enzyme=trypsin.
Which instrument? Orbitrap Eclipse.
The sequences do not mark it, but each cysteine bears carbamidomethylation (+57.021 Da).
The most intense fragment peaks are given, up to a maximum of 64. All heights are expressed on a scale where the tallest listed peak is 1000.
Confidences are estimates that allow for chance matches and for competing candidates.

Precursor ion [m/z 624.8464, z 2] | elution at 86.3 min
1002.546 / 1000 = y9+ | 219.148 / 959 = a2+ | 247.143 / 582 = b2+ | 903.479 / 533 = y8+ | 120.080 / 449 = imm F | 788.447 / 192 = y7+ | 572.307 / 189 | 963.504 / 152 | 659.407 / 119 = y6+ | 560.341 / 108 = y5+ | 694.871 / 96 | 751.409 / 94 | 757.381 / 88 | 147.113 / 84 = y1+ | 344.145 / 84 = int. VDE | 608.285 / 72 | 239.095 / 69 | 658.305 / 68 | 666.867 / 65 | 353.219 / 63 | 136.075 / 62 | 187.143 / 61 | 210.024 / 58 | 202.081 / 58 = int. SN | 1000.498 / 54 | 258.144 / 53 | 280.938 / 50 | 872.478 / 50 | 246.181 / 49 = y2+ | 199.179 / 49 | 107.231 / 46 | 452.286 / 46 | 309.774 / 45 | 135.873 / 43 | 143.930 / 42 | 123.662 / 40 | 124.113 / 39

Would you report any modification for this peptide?
No reportable modification.

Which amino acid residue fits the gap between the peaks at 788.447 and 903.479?
With a residue mass of 115.027, aspartate (D) matches the gap of 115.032.

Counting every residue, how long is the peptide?
11 residues long.

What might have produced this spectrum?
{"FVVDEVSNIVK": 0.99}

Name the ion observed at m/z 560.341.
The signal at m/z 560.341 is annotated y5+: the last 5 residues (SNIVK), charge 1+.

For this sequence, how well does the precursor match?
That is an error of +1.7 ppm, since the calculated m/z is 624.8454.